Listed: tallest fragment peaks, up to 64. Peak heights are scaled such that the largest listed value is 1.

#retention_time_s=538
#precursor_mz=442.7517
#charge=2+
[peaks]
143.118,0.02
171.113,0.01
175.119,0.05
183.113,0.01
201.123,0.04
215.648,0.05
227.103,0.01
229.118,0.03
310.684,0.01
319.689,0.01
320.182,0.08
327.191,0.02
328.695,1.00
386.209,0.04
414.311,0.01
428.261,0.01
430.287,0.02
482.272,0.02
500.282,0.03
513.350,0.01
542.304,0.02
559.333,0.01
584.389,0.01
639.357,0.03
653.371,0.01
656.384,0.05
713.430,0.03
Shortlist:
1. LDPEVRR [firm]
PTMs: none
Chemical formula: C37H65N13O12
Share of listed intensity explained: 85%
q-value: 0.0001
Protein: Putative K(+)-stimulated pyrophosphate-energized sodium pump (hppA, B2ULG2)
Observed mass: 883.489 Da
Residues whose order the peaks leave open: V5-R6
Fragment assignments: 175.119 is y1; 430.287 is y3; 559.333 is y4; 656.384 is y5; 328.695 is y5^2; 386.209 is y6^2; 229.118 is b2; 542.304 is y4-17; 639.357 is y5-17; 319.689 is y5-18^2; 320.182 is y5-17^2; 201.123 is a2; 227.103 is PE internal; 482.272 is PEVR internal

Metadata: Species of origin: Akkermansia muciniphila ATCC BAA-835. For digestion, trypsin was used. Precursors were fragmented using HCD; instrument: Orbitrap Exploris 480.